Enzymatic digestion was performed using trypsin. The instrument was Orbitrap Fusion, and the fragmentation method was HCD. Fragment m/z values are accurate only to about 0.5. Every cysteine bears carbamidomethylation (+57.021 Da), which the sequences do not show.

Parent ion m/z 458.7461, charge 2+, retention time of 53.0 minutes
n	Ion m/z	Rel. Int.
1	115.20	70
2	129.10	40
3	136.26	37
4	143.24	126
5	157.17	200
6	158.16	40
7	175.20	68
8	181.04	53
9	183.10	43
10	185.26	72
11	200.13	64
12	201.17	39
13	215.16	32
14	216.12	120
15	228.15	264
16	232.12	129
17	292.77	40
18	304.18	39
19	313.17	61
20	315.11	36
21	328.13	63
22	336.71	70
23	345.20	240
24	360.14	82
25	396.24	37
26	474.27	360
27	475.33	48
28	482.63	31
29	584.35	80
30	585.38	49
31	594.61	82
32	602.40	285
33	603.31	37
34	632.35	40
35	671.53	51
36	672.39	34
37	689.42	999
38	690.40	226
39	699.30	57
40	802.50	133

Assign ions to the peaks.
ion	m/z
y1	175.20
y2	232.12
y4	474.27
y5	602.40
y6	689.42
y7	802.50
b1	115.20
b2	228.15
b3	315.11
y1-18	157.17
y2-17	215.16
y5-18	584.35
a2	200.13
y3 or y6^2	345.20
y4 iso1	475.33
y5 iso1	603.31
y6 iso1	690.40

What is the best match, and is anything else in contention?
(+43.01)-AISQELGR (85%)

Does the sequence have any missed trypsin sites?
None.

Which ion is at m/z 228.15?
The signal at m/z 228.15 corresponds to b2, namely the first 2 residues (AI), charge 1+.

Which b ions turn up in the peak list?
b1, b2 and b3.

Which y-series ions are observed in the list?
y1, y2, y4, y5, y6 and y7.